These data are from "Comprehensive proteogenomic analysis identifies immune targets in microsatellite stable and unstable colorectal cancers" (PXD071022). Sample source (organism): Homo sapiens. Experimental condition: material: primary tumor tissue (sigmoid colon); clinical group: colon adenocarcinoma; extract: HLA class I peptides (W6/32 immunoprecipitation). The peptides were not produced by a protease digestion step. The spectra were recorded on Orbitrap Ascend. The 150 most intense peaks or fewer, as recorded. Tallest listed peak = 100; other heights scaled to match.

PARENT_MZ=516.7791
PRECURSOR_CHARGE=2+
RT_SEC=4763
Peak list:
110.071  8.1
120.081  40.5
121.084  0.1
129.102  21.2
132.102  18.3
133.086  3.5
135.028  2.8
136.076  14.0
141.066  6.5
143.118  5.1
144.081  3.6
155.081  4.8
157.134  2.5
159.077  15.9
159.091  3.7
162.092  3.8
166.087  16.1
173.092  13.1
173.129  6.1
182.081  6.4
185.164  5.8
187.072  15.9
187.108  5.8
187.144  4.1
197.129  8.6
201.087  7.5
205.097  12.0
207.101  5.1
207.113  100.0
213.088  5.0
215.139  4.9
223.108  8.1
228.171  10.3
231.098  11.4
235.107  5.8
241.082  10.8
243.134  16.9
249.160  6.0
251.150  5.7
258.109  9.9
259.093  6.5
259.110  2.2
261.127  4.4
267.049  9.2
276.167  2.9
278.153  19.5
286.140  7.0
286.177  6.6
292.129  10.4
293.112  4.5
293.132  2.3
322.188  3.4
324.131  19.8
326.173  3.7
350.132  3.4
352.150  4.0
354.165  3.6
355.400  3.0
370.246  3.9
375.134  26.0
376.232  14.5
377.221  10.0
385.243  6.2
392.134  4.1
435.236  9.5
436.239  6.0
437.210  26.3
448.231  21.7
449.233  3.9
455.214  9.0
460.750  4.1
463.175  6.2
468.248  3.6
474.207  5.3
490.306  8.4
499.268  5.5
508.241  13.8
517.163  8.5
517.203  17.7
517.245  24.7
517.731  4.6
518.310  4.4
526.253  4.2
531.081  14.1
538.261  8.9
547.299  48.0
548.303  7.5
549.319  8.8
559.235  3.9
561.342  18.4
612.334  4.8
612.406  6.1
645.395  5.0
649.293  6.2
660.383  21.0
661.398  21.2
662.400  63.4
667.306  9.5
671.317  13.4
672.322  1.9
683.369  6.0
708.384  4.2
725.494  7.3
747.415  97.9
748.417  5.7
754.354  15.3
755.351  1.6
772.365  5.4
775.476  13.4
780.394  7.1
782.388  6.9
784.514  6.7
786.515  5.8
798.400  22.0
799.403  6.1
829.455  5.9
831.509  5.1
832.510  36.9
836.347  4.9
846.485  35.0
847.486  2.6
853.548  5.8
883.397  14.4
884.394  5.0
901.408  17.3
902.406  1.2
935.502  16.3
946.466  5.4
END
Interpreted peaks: 159.08 = a2, 159.09 = imm W, 187.07 = b2, 205.10 = y1, 286.14 = b3, 448.23 = y3, 449.23 = y3 isotope, 468.25 = b5-H2O, 547.30 = y4, 548.30 = y4 isotope, 660.38 = y5, 747.42 = y6, 748.42 = y6 isotope, 829.46 = y7-NH3, 846.49 = y7, 847.49 = y7 isotope
Call: GEVSLVSRW, probability 0.99
Mods: none; Elemental formula: C46H73N13O14; Calculated mass: 1031.5400 Da; Precursor error: +3.5 ppm; Share of listed intensity explained: 21%; Species: Homo sapiens; Measured neutral mass: 1031.544 Da
Probable co-eluting peptide: SFDAHLTEL/2 at m/z 516.75, with 132.10 = y1, 235.11 = b2, 350.13 = b3, 612.33 = y5, 671.32 = b6, 683.37 = y6, 772.37 = b7, 798.40 = y7, 901.41 = b8